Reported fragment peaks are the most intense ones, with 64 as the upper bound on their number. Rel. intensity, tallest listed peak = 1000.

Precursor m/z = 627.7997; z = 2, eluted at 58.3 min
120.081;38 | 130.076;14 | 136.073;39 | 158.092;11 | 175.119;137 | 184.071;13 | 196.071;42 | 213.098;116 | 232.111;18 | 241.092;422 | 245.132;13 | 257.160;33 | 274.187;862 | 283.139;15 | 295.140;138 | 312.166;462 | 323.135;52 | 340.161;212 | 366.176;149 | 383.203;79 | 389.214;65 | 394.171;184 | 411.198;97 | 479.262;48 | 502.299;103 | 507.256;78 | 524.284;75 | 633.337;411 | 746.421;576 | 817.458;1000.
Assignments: 175.119 [y1+ +R], 274.187 [y2+ +V], 389.214 [y3+ +D], 502.299 [y4+ +L], 633.337 [y5+ +M], 746.421 [y6+ +L], 817.458 [y7+ +A], 158.092 [y1-NH3+], 257.160 [y2-NH3+], 241.092 [b3-H3PO4+], 340.161 [b4-H3PO4+], 411.198 [b5-H3PO4+], 524.284 [b6-H3PO4+], 245.132 [int LM]
Candidate: GS[Phospho]NVALMLDVR
Certainty: 99%
Runners-up: n/a
Modified residues: phosphorylation on S2
Molecular formula: C49H88N15O19PS
Mass error: +0.7 ppm
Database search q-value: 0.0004
From protein: Tyrosine-protein phosphatase non-receptor type 7 (PTPN7, P35236)
Taxon: Homo sapiens
Neutral mass: 1253.585 Da

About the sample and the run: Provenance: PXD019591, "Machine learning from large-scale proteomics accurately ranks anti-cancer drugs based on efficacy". Source organism: Homo sapiens. Experimental condition: material: cancer cell line. Proteins were cut into peptides with trypsin. Instrument | Q Exactive Plus.